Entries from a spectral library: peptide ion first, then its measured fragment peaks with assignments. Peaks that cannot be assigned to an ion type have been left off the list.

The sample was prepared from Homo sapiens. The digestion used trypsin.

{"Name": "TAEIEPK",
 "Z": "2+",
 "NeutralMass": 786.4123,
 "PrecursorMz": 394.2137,
 "mz_values": [145.097, 147.113, 173.092, 226.155, 244.165, 355.198, 486.297, 615.334, 686.372],
 "intensity_values": [6191, 4931, 2849, 1516, 9999, 1930, 1450, 3349, 1850],
 "assignment": ["a2", "y1", "b2", "y2-H2O", "y2", "y3-H2O", "y4", "y5", "y6"]}
Assignment confidence: 99%